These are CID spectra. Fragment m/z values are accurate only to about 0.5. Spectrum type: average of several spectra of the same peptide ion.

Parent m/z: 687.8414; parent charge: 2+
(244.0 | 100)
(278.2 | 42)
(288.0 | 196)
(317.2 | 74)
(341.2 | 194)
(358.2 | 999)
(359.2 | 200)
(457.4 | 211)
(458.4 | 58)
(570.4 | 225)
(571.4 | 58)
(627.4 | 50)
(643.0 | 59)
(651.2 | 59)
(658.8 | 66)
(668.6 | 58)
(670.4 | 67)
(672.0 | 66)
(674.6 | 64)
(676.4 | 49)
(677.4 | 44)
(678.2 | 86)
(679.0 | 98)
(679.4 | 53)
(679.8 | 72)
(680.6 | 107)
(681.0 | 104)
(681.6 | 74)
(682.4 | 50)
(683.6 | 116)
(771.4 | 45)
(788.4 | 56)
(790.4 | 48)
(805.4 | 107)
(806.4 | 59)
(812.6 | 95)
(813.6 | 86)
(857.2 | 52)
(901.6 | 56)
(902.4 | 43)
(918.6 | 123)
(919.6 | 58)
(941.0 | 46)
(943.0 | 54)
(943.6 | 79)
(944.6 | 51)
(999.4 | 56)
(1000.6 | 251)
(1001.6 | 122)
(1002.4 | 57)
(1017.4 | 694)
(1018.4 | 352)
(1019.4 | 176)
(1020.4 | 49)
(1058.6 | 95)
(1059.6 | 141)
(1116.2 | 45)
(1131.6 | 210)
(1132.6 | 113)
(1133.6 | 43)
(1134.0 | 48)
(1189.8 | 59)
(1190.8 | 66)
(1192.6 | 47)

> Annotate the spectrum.
- 358.2: y3
- 1017.4: b9
- 1018.4: b9 M+1
- 1000.6: b9-17
- 570.4: y5
- 457.4: y4
- 1131.6: b10
- 359.2: y3 M+1
- 341.2: y3-17
- 918.6: b8
- 1001.6: b9-17 M+1
- 683.6: y6
- 1132.6: b10 M+1
- 805.4: b7
- 244.0: y2
- 679.0: prec-18^2
- 1058.6: y9
- 812.6: y7
- 943.6: y8
- 317.2: b3
- 1189.8: y10
- 806.4: b7 M+1
- 458.4: y4 M+1
- 571.4: y5 M+1
- 919.6: b8 M+1
- 901.6: b8-17
- 999.4: b9-18
- 788.4: b7-17
- 944.6: y8 M+1

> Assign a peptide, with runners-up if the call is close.
NAMDMEIIVNPK, very strong

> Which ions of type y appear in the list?
y2, y3, y4, y5, y6, y7, y8, y9 and y10.

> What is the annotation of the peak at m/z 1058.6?
Peak at m/z 1058.6, assigned y9: the last 9 residues (DMEIIVNPK), charge 1+.

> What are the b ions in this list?
b3, b7, b8, b9 and b10.